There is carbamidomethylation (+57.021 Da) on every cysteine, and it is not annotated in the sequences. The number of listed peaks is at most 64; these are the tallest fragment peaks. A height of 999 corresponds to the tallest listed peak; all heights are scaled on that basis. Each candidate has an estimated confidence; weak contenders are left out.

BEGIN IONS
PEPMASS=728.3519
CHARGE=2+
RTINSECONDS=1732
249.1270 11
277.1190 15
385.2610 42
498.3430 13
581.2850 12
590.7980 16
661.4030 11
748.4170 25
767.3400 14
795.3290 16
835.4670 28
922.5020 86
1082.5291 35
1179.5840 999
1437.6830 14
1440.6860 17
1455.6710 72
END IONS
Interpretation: FEPCSSSYLPLR
Assignment confidence: 99%
Elemental formula: C65H98N16O20S
Calculated monoisotopic mass: 1454.6864 Da
Mass error: +2.0 ppm
Share of listed intensity explained: 88%
Neutral mass: 1454.689 Da
Residues whose order the peaks leave open: F1-E2, P10-R12
Fragment assignments:
mz,ion
249.1270,a2
277.1190,b2
385.2610,y3
498.3430,y4
581.2850,y10-H2O²⁺
661.4030,y5
835.4670,y7
922.5020,y8
1082.5291,y9
1179.5840,y10

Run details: The proteins underwent trypsin digestion. Measured on timsTOF Pro.